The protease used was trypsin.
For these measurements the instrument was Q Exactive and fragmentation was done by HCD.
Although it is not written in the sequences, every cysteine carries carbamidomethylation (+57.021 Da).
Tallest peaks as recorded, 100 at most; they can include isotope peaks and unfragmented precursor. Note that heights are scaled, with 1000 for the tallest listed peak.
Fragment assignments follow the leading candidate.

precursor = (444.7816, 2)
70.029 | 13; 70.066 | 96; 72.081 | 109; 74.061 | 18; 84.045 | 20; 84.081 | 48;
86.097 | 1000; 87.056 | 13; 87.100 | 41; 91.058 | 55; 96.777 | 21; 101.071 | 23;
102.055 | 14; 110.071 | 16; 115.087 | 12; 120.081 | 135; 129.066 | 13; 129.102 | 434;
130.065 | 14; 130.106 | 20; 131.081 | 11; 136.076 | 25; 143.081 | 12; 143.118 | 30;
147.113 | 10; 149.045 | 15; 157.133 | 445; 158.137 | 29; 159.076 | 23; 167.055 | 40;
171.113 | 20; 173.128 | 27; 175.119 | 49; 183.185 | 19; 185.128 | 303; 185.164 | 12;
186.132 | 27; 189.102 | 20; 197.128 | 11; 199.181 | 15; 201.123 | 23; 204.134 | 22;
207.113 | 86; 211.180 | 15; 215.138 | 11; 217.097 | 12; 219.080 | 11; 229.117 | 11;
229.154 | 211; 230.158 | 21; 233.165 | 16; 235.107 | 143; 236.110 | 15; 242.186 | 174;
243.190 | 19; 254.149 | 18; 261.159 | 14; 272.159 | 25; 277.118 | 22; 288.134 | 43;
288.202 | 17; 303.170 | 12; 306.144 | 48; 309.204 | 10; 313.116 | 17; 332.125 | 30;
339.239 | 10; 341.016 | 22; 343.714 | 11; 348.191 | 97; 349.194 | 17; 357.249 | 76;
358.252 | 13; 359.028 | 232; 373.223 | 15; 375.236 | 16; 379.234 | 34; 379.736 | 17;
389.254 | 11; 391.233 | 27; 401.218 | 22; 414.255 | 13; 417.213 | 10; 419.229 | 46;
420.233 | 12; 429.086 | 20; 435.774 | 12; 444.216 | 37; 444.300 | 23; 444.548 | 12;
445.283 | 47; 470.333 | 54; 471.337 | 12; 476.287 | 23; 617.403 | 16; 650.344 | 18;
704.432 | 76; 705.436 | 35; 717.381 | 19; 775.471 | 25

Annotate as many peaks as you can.
mz,ion
229.154,y_2
357.249,y_3
470.333,y_4
617.403,y_5
309.204,y_5++
704.432,y_6
775.471,y_7
185.128,b_2
272.159,b_3
419.229,b_4
379.234,b_7++
339.239,y_3-H2O
343.714,y_6-H2O++
254.149,b_3-H2O
401.218,b_4-H2O
157.133,a_2
391.233,a_4
435.774,precursor-H2O++
131.081,int(AS-CO)
159.076,int(AS)
207.113,int(SF-CO)
217.097,int(SF-H2O)
233.165,int(FL-CO)
235.107,int(SF)
242.186,int(LK)
261.159,int(FL)
288.134,int(ASF-H2O)
306.144,int(ASF)
348.191,int(SFL)
389.254,int(FLK)
476.287,int(SFLK)
70.066,Imm-P
84.081,Imm-K-NH3
86.097,Imm-L/I
120.081,Imm-F
87.100,Imm-L/I isotope
158.137,a_2 isotope
186.132,b_2 isotope
230.158,y_2 isotope
236.110,int(SF) isotope
243.190,int(LK) isotope
349.194,int(SFL) isotope
358.252,y_3 isotope
379.736,b_7++ isotope
420.233,b_4 isotope
471.337,y_4 isotope
705.436,y_6 isotope

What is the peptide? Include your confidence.
LASFLKPL
Assignment confidence: firm, 99%